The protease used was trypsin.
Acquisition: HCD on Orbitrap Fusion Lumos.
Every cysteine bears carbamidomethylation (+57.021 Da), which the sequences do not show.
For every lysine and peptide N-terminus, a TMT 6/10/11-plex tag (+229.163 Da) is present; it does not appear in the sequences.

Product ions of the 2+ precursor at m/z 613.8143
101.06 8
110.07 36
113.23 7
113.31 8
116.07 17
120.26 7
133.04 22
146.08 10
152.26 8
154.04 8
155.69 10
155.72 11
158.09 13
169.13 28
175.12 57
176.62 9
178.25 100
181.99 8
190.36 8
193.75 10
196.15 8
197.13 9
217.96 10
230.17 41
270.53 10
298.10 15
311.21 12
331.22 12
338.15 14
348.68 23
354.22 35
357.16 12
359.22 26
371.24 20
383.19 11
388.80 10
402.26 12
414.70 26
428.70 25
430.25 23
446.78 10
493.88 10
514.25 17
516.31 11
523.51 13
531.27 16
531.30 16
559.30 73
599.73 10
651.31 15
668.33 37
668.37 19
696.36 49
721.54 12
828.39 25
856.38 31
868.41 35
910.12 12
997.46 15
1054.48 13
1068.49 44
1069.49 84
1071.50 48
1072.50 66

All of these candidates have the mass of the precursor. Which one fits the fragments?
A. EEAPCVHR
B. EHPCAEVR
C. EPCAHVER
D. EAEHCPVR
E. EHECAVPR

The answer is D.

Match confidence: secure
Peak assignments:
imm H 110.07
imm C(cam) 133.04
y_1-17 158.09
int PV-28 169.13
y_1 175.12
int PV 197.13
intact tag 230.17
int HC 298.10
a_1 331.22
int AEH 338.15
b_4^2 348.68
y_3-17 354.22
int CPV 357.16
b_1 359.22
y_3 371.24
a_2 402.26
b_5^2 428.70
b_2 430.25
y_4-17 514.25
y_4 531.27
a_3 531.30
b_3 559.30
y_5-17 651.31
y_5 668.33
b_4 696.36
a_5 828.39
b_5 856.38
y_7 868.41